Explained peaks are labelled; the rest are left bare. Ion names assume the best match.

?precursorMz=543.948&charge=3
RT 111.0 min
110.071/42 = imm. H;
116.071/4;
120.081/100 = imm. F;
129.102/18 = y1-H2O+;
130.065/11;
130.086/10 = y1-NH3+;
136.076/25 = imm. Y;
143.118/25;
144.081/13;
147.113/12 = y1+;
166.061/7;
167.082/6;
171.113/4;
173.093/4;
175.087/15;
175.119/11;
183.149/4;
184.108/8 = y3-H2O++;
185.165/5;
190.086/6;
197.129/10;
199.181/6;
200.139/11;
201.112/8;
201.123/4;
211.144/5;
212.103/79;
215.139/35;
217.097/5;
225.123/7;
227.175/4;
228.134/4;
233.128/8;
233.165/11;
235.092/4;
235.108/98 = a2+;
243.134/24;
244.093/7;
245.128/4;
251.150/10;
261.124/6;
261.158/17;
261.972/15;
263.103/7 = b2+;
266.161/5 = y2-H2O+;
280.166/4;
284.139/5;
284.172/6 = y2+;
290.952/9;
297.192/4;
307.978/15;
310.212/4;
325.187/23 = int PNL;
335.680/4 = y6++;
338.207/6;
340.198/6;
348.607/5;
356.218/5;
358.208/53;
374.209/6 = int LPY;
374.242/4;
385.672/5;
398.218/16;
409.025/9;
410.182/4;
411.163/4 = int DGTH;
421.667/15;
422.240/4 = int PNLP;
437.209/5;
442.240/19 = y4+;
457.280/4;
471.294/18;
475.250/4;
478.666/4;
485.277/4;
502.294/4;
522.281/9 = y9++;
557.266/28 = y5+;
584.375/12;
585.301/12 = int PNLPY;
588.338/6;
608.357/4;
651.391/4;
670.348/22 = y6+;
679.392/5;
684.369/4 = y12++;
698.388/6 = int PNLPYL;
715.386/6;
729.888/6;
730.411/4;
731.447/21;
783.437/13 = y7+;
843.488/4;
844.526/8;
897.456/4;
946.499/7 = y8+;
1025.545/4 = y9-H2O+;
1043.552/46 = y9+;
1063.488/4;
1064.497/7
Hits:
1. DFPNLPYLIDGTHK (prob. 0.99)
Formula: C76H112N18O22 | Monoisotopic mass: 1628.8199 Da | Intensity explained: 43% | Bonds covered: 9 of 13 | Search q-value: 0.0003

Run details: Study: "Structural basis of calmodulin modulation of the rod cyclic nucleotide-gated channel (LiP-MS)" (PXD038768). Taxonomy: Bos taurus. The sample: material: rod outer segment membranes. The proteins had been digested by trypsin. The instrument was Orbitrap Exploris 480, and the fragmentation method was HCD.